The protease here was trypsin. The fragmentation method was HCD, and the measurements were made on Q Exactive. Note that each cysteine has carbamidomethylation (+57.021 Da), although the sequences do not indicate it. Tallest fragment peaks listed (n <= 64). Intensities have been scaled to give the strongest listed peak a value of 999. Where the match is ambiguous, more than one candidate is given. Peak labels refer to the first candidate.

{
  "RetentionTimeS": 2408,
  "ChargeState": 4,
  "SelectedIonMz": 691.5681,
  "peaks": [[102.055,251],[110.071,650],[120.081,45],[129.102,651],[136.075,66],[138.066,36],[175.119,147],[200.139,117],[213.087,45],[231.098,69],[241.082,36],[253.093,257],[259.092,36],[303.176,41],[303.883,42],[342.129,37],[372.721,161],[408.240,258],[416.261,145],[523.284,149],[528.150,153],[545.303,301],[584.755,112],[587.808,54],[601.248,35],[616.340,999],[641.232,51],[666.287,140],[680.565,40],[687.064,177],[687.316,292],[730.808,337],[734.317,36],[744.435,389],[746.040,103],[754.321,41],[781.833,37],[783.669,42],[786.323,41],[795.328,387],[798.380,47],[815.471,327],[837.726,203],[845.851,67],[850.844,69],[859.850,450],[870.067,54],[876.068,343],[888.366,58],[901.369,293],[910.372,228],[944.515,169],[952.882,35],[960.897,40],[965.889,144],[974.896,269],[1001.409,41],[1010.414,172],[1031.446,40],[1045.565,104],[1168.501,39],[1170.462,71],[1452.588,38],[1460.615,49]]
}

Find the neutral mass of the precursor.
2762.243 Da, found by subtracting 1.00728 from the m/z and multiplying the difference by 4.

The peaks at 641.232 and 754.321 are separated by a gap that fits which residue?
Gap of 113.089 observed, consistent with residue mass 113.084 for leucine or isoleucine (L/I).

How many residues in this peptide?
Residues: 22.

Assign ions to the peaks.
[(175.119, "y_1 +R"), (303.176, "y_2 +Q"), (416.261, "y_3 +L"), (545.303, "y_4 +E"), (616.340, "y_5 +A"), (744.435, "y_6 +K"), (372.721, "y_6(2+)"), (815.471, "y_7 +A"), (408.240, "y_7(2+)"), (944.515, "y_8 +E"), (1045.565, "y_9 +T"), (523.284, "y_9(2+)"), (587.808, "y_10(2+) +E"), (798.380, "y_13(2+) +YEE"), (746.040, "y_18(3+)"), (837.726, "y_20(3+) +CD"), (876.068, "y_21(3+) +D"), (253.093, "b_2 +HD"), (528.150, "b_4 +CD"), (641.232, "b_5 +L"), (754.321, "b_6 +L"), (1168.501, "b_9 +REQ[Deamidated]"), (584.755, "b_9(2+)"), (666.287, "b_10(2+) +Y"), (1460.615, "b_11 +E"), (730.808, "b_11(2+)"), (795.328, "b_12(2+) +E"), (859.850, "b_13(2+) +E"), (910.372, "b_14(2+) +T"), (974.896, "b_15(2+) +E"), (1010.414, "b_16(2+) +A"), (786.323, "b_12-H2O(2+)"), (850.844, "b_13-H2O(2+)"), (901.369, "b_14-H2O(2+)"), (965.889, "b_15-H2O(2+)"), (1001.409, "b_16-H2O(2+)"), (687.064, "prec-H2O(4+)"), (687.316, "prec-NH3(4+)"), (200.139, "internal AK"), (213.087, "internal ET-H2O"), (231.098, "internal ET"), (241.082, "internal EQ[Deamidated]-H2O"), (259.092, "internal EQ[Deamidated]"), (102.055, "imm. E"), (110.071, "imm. H"), (136.075, "imm. Y")]

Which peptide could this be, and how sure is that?
* HDCDLLREQ[Deamidated]YEEETEAKAELQR (strong)

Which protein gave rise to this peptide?
Myosin-6 (MYH6, P13533), residues 1340 to 1361 (shared; other genes: 1).

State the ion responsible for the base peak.
The peak at m/z 616.340 is assigned to y_5, which represents the last 5 residues (AELQR), charge 1+.

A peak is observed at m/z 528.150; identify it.
m/z: 528.150 | Ion: b_4 | Description: the first 4 residues (HDCD), charge 1+